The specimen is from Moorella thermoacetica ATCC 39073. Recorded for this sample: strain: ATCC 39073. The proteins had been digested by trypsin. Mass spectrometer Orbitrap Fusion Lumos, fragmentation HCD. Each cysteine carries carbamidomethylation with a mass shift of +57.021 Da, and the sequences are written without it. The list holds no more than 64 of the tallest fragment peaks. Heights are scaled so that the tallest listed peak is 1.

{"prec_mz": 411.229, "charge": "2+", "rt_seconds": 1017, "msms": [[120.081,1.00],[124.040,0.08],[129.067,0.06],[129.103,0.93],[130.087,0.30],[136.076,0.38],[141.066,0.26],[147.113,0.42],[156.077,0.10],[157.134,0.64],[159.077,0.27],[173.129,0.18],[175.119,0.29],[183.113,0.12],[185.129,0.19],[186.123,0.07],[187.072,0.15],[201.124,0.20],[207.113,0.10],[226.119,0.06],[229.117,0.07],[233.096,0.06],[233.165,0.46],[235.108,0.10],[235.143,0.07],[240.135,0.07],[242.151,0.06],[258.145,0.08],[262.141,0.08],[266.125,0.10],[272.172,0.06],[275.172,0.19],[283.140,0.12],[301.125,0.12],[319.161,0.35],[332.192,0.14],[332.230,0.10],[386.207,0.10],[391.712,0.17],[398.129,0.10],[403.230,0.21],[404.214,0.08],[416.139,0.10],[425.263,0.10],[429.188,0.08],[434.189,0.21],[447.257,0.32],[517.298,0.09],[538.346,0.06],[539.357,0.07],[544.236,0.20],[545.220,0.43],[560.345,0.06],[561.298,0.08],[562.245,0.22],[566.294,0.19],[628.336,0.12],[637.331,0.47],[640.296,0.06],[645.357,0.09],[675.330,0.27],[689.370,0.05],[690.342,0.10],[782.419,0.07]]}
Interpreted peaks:
  129.103 y1-H2O
  130.087 y1-NH3
  136.076 Imm-Y
  147.113 y1
  157.134 a2
  185.129 b2
  258.145 y2-NH3
  275.172 y2
  332.192 y3
  386.207 y4-NH3
  403.230 y4
  566.294 y5
  637.331 y6
Potential peptides:
- ALAYAGQK (99%)
Theoretical neutral mass: 820.4443 Da; Share of listed intensity explained: 35%; Bonds covered: 6 of 7; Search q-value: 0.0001; Observed mass: 820.443 Da